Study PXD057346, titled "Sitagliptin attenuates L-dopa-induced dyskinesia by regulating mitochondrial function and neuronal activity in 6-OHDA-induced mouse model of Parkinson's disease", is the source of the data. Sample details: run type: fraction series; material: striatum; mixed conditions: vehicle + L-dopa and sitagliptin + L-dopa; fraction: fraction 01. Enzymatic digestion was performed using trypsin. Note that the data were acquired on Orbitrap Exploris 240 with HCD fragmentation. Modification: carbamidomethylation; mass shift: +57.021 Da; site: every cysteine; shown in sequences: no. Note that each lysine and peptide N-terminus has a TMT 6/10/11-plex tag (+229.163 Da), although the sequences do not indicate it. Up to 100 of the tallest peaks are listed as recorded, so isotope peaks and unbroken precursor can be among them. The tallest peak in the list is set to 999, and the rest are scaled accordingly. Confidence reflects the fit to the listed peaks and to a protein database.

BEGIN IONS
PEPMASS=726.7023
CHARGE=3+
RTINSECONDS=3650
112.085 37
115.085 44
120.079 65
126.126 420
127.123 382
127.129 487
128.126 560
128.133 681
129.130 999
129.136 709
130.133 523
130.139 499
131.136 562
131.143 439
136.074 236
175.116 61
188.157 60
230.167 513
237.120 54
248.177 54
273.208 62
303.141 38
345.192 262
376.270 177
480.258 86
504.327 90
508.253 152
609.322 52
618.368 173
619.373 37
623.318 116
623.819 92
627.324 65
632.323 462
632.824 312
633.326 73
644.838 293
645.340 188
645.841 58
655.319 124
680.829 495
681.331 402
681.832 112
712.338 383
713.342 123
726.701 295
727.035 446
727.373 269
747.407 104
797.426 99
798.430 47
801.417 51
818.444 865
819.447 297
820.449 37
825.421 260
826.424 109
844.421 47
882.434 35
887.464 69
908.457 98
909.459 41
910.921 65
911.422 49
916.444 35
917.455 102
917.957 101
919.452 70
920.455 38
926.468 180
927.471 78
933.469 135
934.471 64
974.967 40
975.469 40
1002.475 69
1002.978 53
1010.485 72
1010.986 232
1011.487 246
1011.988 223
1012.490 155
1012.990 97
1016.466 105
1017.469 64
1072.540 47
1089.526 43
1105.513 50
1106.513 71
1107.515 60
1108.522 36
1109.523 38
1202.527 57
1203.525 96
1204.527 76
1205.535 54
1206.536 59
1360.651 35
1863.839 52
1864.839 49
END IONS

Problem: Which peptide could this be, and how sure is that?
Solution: DYFGLTYRDAENQK
Reliability: 0.99

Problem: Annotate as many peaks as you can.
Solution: 376.270: y1 +K, 504.327: y2 +Q, 618.368: y3 +N, 747.407: y4 +E, 818.444: y5 +A, 933.469: y6 +D, 917.455: y13++, 345.192: b1 +D, 508.253: b2 +Y, 655.319: b3 +F, 712.338: b4 +G, 825.421: b5 +L, 926.468: b6 +T, 1089.526: b7 +Y, 623.318: b8++ +R, 1360.651: b9 +D, 680.829: b9++, 801.417: y5-NH3, 916.444: y6-NH3, 1072.540: y7-NH3, 908.457: b6-H2O, 480.258: a2, 627.324: a3, 797.426: a5, 726.701: parent+++, 112.085: imm. R-NH3, 120.079: imm. F, 136.074: imm. Y, 230.167: cleaved tag, 126.126: reporter ion, 127.123: reporter ion, 127.129: reporter ion, 128.126: reporter ion, 128.133: reporter ion, 129.130: reporter ion, 129.136: reporter ion, 130.133: reporter ion, 130.139: reporter ion, 131.136: reporter ion, 131.143: reporter ion, 619.373: y3 M+1, 623.819: b8++ M+1, 681.331: b9++ M+1, 681.832: b9++ M+2, 713.342: b4 M+1, 727.035: parent+++ M+1, 727.373: parent+++ M+2, 798.430: a5 M+1, 819.447: y5 M+1, 820.449: y5 M+2, 826.424: b5 M+1, 909.459: b6-H2O M+1, 917.957: y13++ M+1, 927.471: b6 M+1, 934.471: y6 M+1

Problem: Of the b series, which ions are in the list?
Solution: b1, b2, b3, b4, b5, b6, b7, b8 and b9.

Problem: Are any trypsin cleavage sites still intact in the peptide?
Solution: 1 altogether: after R8.